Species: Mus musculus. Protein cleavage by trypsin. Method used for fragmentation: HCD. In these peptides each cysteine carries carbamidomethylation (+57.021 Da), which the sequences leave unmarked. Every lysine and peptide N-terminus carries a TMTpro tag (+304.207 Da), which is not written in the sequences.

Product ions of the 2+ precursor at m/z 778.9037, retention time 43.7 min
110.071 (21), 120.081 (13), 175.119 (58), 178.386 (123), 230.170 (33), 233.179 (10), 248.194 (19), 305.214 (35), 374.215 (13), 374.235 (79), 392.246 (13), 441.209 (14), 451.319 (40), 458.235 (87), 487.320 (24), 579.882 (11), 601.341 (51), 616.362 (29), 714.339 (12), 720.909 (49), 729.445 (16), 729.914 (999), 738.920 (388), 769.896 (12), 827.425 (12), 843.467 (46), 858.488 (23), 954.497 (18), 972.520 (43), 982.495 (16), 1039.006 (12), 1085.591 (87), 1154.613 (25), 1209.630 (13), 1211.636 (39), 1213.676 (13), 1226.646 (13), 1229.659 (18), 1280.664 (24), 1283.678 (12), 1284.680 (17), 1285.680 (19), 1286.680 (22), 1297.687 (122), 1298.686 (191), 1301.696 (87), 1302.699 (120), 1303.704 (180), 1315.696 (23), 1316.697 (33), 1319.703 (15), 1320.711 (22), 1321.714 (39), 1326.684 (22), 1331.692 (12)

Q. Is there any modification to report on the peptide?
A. Yes. To be listed: phosphorylation on S1.

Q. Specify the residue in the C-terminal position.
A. R, arginine.

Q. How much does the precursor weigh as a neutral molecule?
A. 1555.793 Da, the result of (m/z minus 1.00728) times 2.

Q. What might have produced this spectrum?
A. S[Phospho]IEIENLQAR
Chance of being right: 99%
Runners-up: none in contention

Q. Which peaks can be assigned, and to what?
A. 175.119 = y1, 374.215 = y3, 601.341 = y5, 843.467 = y7, 1085.591 = y9, 714.339 = b3, 827.425 = b4, 954.497 = y8-H2O, 487.320 = b2-H3PO4, 616.362 = b3-H3PO4, 729.445 = b4-H3PO4, 858.488 = b5-H3PO4, 1213.676 = b8-H3PO4, 729.914 = precursor-H3PO4++, 769.896 = precursor-H2O++, 305.214 = tag ion

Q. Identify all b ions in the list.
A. b3 and b4.